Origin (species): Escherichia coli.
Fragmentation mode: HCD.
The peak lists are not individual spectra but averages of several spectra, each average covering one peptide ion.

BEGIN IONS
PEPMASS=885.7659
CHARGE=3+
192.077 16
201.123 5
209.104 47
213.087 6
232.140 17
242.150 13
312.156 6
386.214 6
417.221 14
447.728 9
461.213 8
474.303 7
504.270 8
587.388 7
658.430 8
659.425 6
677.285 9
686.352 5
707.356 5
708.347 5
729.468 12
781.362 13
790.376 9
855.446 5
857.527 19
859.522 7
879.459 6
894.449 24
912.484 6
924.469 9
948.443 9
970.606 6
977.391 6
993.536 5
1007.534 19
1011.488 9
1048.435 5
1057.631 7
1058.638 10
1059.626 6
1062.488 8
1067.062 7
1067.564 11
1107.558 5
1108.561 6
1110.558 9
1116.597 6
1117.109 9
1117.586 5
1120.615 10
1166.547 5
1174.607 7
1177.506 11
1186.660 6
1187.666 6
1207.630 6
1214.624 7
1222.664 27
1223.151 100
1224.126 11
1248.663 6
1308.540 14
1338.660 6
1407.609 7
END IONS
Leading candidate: AHPDVFNILLQVMDNGTLTDNN(+0.98)GR 95% or AHPDVFNILLQVMDNGTLTDN(+0.98)NGR 5%
Too few site-determining ions to place the modification firmly.
Mods: deamidation on N22
Molecular formula: C113H179N33O39S
Source protein: ATP-dependent Clp protease ATP-binding subunit ClpA (clpA, P0ABH9)
Protein's organism: Escherichia coli
Order taken from the database: A1-H2, P3-N7, G16-T17, T19-D20, N21-N22, G23-R24
Peaks accounted for, taking the likeliest candidate: {"b2": 209.104, "y2": 232.140, "int(PDV)": 312.156, "b8^2": 447.728, "y4": 461.213, "b9^2": 504.270, "y6": 677.285, "int(PDVFNI)": 686.352, "b7": 781.362, "y7": 790.376, "b8": 894.449, "b17-H2O^2": 924.469, "y9": 948.443, "b9": 1007.534, "y10": 1062.488, "b10": 1120.615, "y21-H2O^2": 1166.547, "y11": 1177.506, "b11": 1248.663, "y12": 1308.540, "y13": 1407.609}